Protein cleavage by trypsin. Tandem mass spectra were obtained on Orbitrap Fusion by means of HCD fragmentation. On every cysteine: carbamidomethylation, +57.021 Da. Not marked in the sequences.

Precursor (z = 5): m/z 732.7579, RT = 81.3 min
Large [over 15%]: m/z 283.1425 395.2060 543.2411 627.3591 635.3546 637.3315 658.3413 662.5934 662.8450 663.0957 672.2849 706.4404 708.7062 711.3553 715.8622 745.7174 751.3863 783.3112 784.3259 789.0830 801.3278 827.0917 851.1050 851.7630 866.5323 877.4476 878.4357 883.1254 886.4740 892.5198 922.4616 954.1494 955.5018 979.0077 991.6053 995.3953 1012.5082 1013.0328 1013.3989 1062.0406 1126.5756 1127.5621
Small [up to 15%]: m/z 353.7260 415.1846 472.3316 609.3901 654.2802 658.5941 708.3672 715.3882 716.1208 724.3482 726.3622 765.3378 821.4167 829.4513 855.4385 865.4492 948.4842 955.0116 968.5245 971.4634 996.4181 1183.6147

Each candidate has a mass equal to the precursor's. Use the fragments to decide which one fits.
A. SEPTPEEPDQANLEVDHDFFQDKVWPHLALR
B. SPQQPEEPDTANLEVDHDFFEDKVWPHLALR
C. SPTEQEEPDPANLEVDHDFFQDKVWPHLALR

C, SPTEQEEPDPANLEVDHDFFQDKVWPHLALR.

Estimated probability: 0.99
Peak labels: y4 (472.3316) | y5 (609.3901) | y6 (706.4404) | y6²⁺ (353.7260) | y7 (892.5198) | y8 (991.6053) | y14²⁺ (886.4740) | y15²⁺ (955.0116) | y16²⁺ (1012.5082) | y17²⁺ (1062.0406) | y17³⁺ (708.3672) | y18²⁺ (1126.5756) | y18³⁺ (751.3863) | y19³⁺ (789.0830) | y20³⁺ (827.0917) | y22³⁺ (883.1254) | b4 (415.1846) | b5 (543.2411) | b6 (672.2849) | b7 (801.3278) | b9 (1013.3989) | y14-H2O²⁺ (877.4476) | b6-H2O (654.2802) | b7-H2O (783.3112) | b9-H2O (995.3953) | internal-PAN (283.1425) | y17³⁺ 13C (708.7062)